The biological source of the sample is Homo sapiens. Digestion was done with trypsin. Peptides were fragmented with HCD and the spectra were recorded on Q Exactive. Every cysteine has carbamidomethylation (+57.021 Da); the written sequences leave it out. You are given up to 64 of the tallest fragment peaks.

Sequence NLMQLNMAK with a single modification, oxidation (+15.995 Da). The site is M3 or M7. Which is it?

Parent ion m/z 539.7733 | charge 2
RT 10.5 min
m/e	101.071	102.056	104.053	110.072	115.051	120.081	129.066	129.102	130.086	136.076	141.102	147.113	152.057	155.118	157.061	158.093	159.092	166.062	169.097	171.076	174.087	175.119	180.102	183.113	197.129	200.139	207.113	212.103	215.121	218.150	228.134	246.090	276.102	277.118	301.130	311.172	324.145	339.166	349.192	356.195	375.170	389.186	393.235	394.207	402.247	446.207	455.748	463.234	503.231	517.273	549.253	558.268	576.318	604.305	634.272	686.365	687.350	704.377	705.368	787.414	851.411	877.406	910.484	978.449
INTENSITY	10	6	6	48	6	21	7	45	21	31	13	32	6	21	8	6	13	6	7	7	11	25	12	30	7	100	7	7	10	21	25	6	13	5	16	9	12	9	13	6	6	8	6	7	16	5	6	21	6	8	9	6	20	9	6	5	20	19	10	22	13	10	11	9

M3 bears the modification, and the peptide is NLM[Oxidation]QLNMAK. The observation of y4 at 463.234, y5 at 576.318 and y6 at 704.377 is consistent with M3 and inconsistent with M7.

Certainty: high, 99%
Peak identities: Q immonium = 101.071; M immonium = 104.053; y1-H2O = 129.102; y1-NH3 = 130.086; y1 = 147.113; a2 = 200.139; y2 = 218.150; b2 = 228.134; b3-CH4SO = 311.172; y3 = 349.192; internal-QLN = 356.195; b3 = 375.170; internal-LM[Oxidation]Q = 389.186; y4-NH3 = 446.207; y4 = 463.234; b4 = 503.231; y5 = 576.318; y6-NH3 = 687.350; y6 = 704.377; y7-CH4SO = 787.414; y7 = 851.411